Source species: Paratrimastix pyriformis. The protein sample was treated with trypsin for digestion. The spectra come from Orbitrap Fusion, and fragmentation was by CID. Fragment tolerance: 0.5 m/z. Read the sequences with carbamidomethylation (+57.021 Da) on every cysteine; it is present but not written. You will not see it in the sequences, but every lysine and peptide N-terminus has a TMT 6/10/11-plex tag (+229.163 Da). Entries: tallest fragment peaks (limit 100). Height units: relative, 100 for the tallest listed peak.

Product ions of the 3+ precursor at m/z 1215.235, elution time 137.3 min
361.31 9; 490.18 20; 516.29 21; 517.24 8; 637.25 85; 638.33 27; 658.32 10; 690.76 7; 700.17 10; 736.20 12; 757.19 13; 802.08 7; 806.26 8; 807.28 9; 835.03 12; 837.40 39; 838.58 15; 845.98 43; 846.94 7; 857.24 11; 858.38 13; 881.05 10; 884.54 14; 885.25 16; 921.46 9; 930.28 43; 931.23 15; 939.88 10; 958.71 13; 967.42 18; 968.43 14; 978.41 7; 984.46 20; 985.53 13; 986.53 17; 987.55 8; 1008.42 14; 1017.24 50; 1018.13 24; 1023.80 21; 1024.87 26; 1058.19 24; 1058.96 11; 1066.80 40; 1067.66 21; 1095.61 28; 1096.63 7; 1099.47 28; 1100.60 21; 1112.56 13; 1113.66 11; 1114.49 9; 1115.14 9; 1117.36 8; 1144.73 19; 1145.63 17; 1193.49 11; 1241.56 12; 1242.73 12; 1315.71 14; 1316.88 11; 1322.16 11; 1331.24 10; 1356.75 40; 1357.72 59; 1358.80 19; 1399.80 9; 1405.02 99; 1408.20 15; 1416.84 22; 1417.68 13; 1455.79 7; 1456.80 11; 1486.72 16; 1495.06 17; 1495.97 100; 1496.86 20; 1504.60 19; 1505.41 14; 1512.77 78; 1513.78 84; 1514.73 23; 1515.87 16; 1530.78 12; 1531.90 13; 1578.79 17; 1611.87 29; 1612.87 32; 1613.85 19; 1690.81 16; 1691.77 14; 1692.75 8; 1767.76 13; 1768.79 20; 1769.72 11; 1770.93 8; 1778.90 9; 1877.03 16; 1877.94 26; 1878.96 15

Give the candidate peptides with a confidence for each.
1) ASQPDEELDTTNCSVGVVGVDEQFTVFEGER: 99%

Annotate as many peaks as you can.
y3 (361.31) | y4 (490.18) | b3 (516.29) | b3 13C (517.24) | y5 (637.25) | y5 13C (638.33) | y6 (736.20) | y7 (837.40) | y7 13C (838.58) | b13(2+) (845.98) | y16(2+) (884.54) | b15-H2O(2+) (930.28) | b16(2+) or y8-NH3 (967.42) | y8 (984.46) | y8 13C (985.53) | b7 (986.53) | b7 13C (987.55) | b17(2+) (1017.24) | b18(2+) (1066.80) | b8 (1099.47) | b8 13C (1100.60) | y9 (1112.56) | y9 13C (1113.66) | b20(2+) (1144.73) | y10 (1241.56) | y10 13C (1242.73) | b10 (1315.71) | b10 13C (1316.88) | y11 (1356.75) | b11 (1416.84) | b11 13C (1417.68) | y12 (1455.79) | b26(2+) (1504.60) | y13 (1512.77) | b12-NH3 (1513.78) | b12-NH3 13C (1514.73) | b12 (1530.78) | b12 13C (1531.90) | y14 (1611.87) | y14 13C (1612.87) | b13 (1690.81) | b13 13C (1691.77) | y16 (1767.76) | b15 (1877.03)

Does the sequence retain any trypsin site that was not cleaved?
Zero.